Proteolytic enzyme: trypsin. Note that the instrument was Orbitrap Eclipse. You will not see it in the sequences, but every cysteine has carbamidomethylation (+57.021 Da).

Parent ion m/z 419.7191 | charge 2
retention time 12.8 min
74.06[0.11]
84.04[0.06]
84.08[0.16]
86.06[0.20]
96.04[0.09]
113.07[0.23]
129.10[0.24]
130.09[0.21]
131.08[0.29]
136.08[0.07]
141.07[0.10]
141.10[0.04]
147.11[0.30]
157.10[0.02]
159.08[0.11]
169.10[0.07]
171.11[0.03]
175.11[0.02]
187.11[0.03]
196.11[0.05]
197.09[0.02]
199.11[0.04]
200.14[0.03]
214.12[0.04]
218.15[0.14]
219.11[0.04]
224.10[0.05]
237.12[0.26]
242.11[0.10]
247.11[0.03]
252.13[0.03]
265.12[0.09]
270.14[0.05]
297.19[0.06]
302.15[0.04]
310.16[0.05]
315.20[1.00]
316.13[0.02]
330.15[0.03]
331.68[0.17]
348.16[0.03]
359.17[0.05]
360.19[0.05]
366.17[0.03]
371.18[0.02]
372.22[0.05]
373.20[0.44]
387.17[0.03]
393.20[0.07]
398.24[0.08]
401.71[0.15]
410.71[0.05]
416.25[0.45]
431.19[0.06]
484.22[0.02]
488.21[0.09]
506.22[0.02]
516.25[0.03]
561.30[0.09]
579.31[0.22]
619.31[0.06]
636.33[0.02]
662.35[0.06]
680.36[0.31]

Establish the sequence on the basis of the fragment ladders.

Precursor m/z 419.7191, charge 2+, neutral mass 837.424 Da.

From the C-terminus, the y series, with water plus one proton (19.018) as its origin:
y1 147.11: +128.09 = K
y2 218.15: +71.04 = A
y3 315.20: +97.05 = P
y4 416.25: +101.05 = T
y5 579.31: +163.06 = Y
y6 680.36: +101.05 = T
Difference between MH+ and the last y ion: 158.07 = a gap that could be A + S, or G + T

What the steps support is [158.07]TYTPAK; they leave the rest open.

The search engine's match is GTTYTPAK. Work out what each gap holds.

158.07 = GT (calculated 158.069)
The whole peptide comes to 837.423 Da, against 837.424 measured.

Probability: 99%
Ions assigned: 147.11 -> y1, 218.15 -> y2, 315.20 -> y3, 416.25 -> y4, 579.31 -> y5, 680.36 -> y6, 159.08 -> b2, 129.10 -> y1-H2O, 130.09 -> y1-NH3, 200.14 -> y2-H2O, 297.19 -> y3-H2O, 398.24 -> y4-H2O, 561.30 -> y5-H2O, 662.35 -> y6-H2O, 331.68 -> y6-H2O++, 141.07 -> b2-H2O, 242.11 -> b3-H2O, 506.22 -> b5-H2O, 131.08 -> a2, 410.71 -> p-H2O++, 141.10 -> int. PA-CO, 169.10 -> int. PA, 171.11 -> int. TP-CO, 199.11 -> int. TP, 237.12 -> int. TY-CO, 247.11 -> int. TY-H2O, 252.13 -> int. TPA-H2O, 265.12 -> int. TY, 270.14 -> int. TPA, 348.16 -> int. TTY-H2O, 366.17 -> int. TTY, 74.06 -> immonium T, 84.08 -> immonium K-NH3, 136.08 -> immonium Y